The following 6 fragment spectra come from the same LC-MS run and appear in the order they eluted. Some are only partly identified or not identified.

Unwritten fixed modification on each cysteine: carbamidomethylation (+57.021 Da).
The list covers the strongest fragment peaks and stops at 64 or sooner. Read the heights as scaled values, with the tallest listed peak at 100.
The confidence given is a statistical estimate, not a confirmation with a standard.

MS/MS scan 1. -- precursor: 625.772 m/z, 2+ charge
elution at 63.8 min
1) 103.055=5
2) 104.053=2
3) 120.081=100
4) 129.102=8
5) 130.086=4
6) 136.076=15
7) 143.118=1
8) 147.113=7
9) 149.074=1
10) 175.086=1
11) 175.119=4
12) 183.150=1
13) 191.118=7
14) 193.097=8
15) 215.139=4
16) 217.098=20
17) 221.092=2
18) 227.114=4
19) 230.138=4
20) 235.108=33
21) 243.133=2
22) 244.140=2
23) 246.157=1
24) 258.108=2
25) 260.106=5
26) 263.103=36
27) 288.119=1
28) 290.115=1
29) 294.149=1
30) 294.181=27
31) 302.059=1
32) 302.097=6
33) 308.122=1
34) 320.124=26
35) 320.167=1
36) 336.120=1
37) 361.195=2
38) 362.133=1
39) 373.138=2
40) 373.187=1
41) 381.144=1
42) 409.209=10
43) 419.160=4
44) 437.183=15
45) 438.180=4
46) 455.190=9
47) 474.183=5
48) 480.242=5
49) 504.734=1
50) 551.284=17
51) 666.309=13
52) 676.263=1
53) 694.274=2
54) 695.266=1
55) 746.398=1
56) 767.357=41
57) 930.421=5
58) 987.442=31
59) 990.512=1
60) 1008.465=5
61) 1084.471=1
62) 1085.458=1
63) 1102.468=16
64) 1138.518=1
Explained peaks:
mz,ion
147.113,y1 +K
294.181,y2 +F
409.209,y3 +D
480.242,y4 +A
551.284,y5 +A
666.309,y6 +D
767.357,y7 +T
930.421,y8 +Y
987.442,y9 +G
1102.468,y10 +D
263.103,b2 +FD
320.124,b3 +G
129.102,y1-18
130.086,y1-17
235.108,a2
193.097,int. GY-28
221.092,int. GY
258.108,int. DAA
288.119,int. TDA
336.120,int. DGY
373.138,int. DAAD
120.081,imm. F
136.076,imm. Y
Putative IDs:
1) FDGYTDAADFK via the M+1 peak (confidence 0.99)
Intensity explained: 75%
Measured neutral mass: 1249.529 Da (M+1 peak)

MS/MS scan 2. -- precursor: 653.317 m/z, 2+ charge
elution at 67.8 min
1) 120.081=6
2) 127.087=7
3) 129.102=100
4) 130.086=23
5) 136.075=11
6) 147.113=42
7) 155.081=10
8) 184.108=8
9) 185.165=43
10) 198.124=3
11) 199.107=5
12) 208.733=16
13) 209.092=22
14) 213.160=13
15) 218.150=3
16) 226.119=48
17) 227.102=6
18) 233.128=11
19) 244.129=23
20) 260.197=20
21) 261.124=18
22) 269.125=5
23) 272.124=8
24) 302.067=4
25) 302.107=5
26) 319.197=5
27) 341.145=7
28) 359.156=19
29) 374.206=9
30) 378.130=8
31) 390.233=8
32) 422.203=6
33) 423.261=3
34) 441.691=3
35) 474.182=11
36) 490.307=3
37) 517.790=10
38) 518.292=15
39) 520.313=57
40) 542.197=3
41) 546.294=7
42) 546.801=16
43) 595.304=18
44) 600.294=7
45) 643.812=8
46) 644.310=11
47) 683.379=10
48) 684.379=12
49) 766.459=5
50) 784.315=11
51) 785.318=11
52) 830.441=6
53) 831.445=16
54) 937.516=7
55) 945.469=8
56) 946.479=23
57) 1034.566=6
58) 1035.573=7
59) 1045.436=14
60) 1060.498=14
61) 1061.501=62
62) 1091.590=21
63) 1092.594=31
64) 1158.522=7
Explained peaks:
mz,ion
147.113,y1 +K
260.197,y2 +I
423.261,y3 +Y
520.313,y4 +P
683.379,y5 +Y
830.441,y6 +F
945.469,y7 +D
1060.498,y8 +D
244.129,b2 +DK
359.156,b3 +D
474.182,b4 +D
784.315,b6 +FY
129.102,y1-18
130.086,y1-17
226.119,b2-18
227.102,b2-17
341.145,b3-18
374.206,int. PYI
378.130,int. DDF
120.081,imm. F
136.075,imm. Y
684.379,y5 13C
785.318,b6 13C
831.445,y6 13C
946.479,y7 13C
1061.501,y8 13C
Putative IDs:
1) DKDDFYPYIK via the M+2 peak (confidence 0.99)
Intensity explained: 59%
Measured neutral mass: 1304.619 Da (M+2 peak)

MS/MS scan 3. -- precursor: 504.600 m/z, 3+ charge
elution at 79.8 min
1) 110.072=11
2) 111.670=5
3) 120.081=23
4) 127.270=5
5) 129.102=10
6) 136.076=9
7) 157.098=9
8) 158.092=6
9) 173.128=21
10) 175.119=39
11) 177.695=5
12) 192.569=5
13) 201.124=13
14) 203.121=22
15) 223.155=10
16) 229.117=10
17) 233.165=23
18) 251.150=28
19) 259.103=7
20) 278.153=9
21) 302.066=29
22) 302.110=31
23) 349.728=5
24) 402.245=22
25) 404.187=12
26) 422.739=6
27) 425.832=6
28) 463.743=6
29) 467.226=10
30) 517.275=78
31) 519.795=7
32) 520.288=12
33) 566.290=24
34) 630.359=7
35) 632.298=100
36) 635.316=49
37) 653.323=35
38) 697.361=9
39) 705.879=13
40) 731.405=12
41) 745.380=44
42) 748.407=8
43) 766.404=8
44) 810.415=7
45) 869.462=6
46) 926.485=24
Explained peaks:
mz,ion
175.119,y1 +R
404.187,y3 +ND
517.275,y4 +L
632.298,y5 +D
745.380,y6 +L
251.150,b2 +HI
467.226,b4 +TD
566.290,b5 +V
653.323,b6 +S
766.404,b7 +L
158.092,y1-17
635.316,b6-18
748.407,b7-18
223.155,a2
173.128,int. SL-28
201.124,int. SL
229.117,int. LD
110.072,imm. H
Putative IDs:
1) HITDVSLLDLNDR via the M+1 peak (confidence 0.99)
Intensity explained: 60%
Measured neutral mass: 1510.778 Da (M+1 peak)

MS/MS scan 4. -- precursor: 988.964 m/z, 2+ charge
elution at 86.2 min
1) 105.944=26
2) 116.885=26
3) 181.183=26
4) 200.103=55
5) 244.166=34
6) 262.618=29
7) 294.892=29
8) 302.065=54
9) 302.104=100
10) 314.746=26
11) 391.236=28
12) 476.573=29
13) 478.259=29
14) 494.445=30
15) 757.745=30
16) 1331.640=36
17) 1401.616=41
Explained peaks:
mz,ion
244.166,y2 +PK
391.236,y3 +F
478.259,y4 +S
1401.616,y12
Putative IDs:
1) EVAQFANNAFYDQSFPK via the M+1 peak (confidence 0.70)
Measured neutral mass: 1975.913 Da (M+1 peak)

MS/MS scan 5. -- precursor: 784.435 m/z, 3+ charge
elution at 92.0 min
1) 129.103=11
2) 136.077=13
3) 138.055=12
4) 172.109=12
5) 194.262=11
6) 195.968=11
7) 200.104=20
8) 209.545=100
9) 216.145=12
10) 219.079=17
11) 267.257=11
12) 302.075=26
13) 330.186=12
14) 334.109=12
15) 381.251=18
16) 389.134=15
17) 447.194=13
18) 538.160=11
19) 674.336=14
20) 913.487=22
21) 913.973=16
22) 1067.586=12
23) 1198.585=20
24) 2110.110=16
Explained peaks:
mz,ion
674.336,y6
1198.585,y11
913.487,y17^2
200.104,b2 +QA
129.103,y1-18
1067.586,y20-17^2
172.109,a2
Putative IDs:
1) QALIVSALEVKPLENAPTEAEK via the M+1 peak (confidence 0.60)
Measured neutral mass: 2350.283 Da (M+1 peak)

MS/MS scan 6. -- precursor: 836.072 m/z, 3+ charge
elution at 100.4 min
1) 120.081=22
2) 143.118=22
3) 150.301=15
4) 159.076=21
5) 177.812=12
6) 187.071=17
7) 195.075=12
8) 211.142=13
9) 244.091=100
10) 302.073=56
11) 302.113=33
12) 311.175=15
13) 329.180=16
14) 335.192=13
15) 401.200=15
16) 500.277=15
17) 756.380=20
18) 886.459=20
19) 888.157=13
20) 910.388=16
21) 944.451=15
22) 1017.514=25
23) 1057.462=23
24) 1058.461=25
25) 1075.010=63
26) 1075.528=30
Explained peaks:
mz,ion
756.380,y14^2
886.459,y16^2 +FI
1017.514,y18^2 +FD
1075.010,y19^2 +D
187.071,b2 +DA
244.091,b3 +G
500.277,y10-18^2
159.076,a2
120.081,imm. F
Putative IDs:
1) DAGIDFDFIQDNHSLSSQAGVLR via the M+1 peak (confidence 0.90)
Intensity explained: 47%
Measured neutral mass: 2505.194 Da (M+1 peak)

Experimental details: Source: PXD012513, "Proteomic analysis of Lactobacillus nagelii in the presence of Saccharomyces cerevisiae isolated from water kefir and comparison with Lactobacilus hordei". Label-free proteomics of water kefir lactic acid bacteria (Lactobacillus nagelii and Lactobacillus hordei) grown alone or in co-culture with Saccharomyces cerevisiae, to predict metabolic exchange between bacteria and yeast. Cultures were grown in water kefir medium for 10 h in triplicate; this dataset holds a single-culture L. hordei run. Experimental condition: organism: Liquorilactobacillus hordei; strain: TMW 1.1822; material: whole culture cells; treatment: none (single culture); time: 10 hour; medium: water kefir medium. Protein digestion was performed with trypsin. Instrument: Q Exactive HF (fragmentation by HCD).